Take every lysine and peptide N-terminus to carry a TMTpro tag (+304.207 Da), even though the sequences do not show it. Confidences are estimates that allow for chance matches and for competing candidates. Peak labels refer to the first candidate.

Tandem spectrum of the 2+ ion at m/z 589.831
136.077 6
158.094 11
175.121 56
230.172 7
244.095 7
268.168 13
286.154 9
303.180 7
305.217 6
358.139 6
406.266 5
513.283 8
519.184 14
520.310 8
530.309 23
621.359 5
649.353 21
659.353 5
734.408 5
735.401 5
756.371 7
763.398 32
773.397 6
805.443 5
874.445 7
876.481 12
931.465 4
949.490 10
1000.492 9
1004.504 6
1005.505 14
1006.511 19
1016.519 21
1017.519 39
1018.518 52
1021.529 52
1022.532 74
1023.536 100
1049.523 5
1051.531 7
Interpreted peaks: 175.121 [y1] | 303.180 [y2] | 530.309 [y4] | 659.353 [y5] | 773.397 [y6] | 406.266 [b1] | 520.310 [b2] | 649.353 [b3] | 763.398 [b4] | 876.481 [b5] | 158.094 [y1-NH3] | 286.154 [y2-NH3] | 513.283 [y4-NH3] | 756.371 [y6-NH3] | 621.359 [a3] | 735.401 [a4] | 358.139 [internal NEN] | 305.217 [intact tag]
ID: TNENIQR - low, 50%; or TNENLQR - low, 50%
These differ only by I and L, which have the same mass.

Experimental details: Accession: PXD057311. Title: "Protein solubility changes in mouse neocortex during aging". Derived from Mus musculus. Experimental condition: run type: fraction series; material: neocortex; fraction: basic pH fraction 30. The sample was digested using trypsin. Peptides were fragmented with HCD and the spectra were recorded on Orbitrap Exploris 480.